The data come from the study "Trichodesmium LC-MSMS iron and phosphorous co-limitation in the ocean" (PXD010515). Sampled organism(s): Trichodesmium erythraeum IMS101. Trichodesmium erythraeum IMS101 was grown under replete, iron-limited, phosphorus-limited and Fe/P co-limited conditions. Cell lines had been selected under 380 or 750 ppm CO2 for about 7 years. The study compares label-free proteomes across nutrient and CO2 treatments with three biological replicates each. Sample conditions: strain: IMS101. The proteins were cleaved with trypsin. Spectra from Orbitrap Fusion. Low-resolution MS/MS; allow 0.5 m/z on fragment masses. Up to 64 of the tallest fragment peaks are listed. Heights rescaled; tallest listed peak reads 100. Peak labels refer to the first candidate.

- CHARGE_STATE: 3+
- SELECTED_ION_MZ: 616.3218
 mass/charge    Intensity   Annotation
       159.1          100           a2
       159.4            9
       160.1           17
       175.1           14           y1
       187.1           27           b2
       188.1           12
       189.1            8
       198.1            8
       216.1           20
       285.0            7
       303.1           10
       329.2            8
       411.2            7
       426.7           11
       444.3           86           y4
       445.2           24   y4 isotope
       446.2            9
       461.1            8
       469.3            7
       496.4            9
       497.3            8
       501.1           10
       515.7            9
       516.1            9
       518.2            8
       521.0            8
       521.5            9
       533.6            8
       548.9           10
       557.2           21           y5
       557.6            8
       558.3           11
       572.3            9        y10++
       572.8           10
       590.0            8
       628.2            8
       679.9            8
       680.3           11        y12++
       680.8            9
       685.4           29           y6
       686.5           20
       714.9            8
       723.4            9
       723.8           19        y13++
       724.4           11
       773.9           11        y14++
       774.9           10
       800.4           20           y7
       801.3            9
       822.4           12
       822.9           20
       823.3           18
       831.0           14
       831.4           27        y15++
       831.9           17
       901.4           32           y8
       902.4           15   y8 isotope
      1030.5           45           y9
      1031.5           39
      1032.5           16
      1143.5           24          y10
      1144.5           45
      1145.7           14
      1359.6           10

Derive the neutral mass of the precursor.
Computed: 1845.944 Da. Method: (m/z − 1.00728) × 3.

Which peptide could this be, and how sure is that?
SVNTSSQIETDKLPTAR (0.99)

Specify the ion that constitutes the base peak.
m/z 159.1 = a2; the first 2 residues (SV), charge 1+, minus CO.